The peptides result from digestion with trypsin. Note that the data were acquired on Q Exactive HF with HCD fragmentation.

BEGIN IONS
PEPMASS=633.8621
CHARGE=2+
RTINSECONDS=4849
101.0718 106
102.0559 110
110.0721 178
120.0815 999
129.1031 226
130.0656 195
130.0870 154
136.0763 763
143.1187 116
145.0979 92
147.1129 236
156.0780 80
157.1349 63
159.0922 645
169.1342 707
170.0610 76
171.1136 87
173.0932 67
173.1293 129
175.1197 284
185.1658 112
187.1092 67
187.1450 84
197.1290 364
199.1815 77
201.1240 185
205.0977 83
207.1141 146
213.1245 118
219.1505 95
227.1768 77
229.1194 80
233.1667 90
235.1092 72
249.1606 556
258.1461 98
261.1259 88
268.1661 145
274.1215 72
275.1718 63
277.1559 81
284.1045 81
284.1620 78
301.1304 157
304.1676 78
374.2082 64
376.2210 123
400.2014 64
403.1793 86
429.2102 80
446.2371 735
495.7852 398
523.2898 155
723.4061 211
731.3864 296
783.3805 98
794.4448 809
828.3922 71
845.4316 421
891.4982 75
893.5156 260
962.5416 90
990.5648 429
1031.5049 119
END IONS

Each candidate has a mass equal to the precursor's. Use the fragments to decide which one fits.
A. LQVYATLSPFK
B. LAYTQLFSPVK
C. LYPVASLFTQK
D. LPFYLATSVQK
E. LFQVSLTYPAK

C, peptide LYPVASLFTQK.

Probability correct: 0.99
Identified fragments: {"147.1129": "y1", "275.1718": "y2", "376.2210": "y3", "523.2898": "y4", "723.4061": "y6", "794.4448": "y7", "893.5156": "y8", "990.5648": "y9", "495.7852": "y9^2", "277.1559": "b2", "374.2082": "b3", "891.4982": "b8", "129.1031": "y1-18", "130.0870": "y1-17", "258.1461": "y2-17", "249.1606": "a2", "143.1187": "internal VA-28", "169.1342": "internal PV-28", "171.1136": "internal VA", "173.1293": "internal SL-28", "197.1290": "internal PV", "201.1240": "internal SL", "261.1259": "internal YP", "268.1661": "internal PVA", "101.0718": "Imm-Q", "120.0815": "Imm-F", "136.0763": "Imm-Y"}
Probably co-isolated: FSWNVWPSSR, charge 2, m/z 633.31; its peaks: y1 175.1197, b2 235.1092, y4 446.2371, y6 731.3864, y7 845.4316, y8 1031.5049